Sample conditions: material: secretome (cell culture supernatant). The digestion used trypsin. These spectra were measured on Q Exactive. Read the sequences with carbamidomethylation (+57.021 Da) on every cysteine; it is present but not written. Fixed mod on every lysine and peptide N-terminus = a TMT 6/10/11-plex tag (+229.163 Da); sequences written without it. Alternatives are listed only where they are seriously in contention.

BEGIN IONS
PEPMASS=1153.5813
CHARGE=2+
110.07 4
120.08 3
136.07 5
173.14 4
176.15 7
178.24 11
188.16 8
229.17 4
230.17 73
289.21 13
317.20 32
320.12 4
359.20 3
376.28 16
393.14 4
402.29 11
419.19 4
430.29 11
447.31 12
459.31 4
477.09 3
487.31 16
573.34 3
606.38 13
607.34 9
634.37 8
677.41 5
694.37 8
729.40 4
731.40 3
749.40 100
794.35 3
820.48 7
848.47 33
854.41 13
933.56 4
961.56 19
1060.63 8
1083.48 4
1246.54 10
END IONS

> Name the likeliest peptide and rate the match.
1. SLGFDVIVYNDCSCAK (very high, 99%)

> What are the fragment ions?
whole tag = 230.17, a1 = 289.21, b1 = 317.20, internal-GFD = 320.12, y1 = 376.28, internal-YND = 393.14, a2 = 402.29, internal-GFDV = 419.19, b2 = 430.29, y2 = 447.31, a3 = 459.31, b3 = 487.31, a4 = 606.38, y3 = 607.34, b4 = 634.37, y4 = 694.37, b5-H2O = 731.40, b5 = 749.40, a6 = 820.48, b6 = 848.47, y5 = 854.41, a7 = 933.56, b7 = 961.56, b8 = 1060.63, y7 = 1083.48, y8 = 1246.54

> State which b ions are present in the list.
b1, b2, b3, b4, b5, b6, b7 and b8.

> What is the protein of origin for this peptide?
Caspase-7 (CASP7, P55210), residues 103 to 118.

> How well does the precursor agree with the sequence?
Calculated m/z 1153.5817 implies an error of -0.3 ppm.

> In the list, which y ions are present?
y1, y2, y3, y4, y5, y7 and y8.